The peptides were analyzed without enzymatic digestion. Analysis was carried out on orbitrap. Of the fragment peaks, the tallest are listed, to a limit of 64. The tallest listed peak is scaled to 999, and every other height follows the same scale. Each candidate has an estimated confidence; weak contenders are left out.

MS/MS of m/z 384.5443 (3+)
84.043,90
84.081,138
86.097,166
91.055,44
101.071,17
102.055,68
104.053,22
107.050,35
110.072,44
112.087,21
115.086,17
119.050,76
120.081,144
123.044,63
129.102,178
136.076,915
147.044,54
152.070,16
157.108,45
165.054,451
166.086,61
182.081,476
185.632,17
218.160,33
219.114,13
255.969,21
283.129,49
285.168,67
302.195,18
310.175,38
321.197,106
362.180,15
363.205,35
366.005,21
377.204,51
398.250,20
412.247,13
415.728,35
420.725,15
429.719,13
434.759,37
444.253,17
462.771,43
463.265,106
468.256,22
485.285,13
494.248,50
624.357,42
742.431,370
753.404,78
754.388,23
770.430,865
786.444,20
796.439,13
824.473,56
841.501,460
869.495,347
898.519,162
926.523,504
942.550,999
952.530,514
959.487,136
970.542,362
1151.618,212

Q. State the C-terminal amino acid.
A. Tyrosine (Y).

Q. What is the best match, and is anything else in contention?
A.
  RQISREVTY (confident)

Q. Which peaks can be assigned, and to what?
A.
84.043	imm. E-18
86.097	imm. L/I
101.071	imm. Q
102.055	imm. E
112.087	imm. R-17
136.076	imm. Y
182.081	y1
283.129	y2
285.168	b2
321.197	b5^2
377.204	b6-17^2
398.250	b3
468.256	b4-17
485.285	b4
624.357	b5-17
742.431	a6
753.404	b6-17
770.430	b6
841.501	a7
869.495	b7
942.550	a8
952.530	b8-18
970.542	b8
1151.618	parent

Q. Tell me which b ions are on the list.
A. b2, b3, b4, b5, b6, b7 and b8.

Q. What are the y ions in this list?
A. y1 and y2.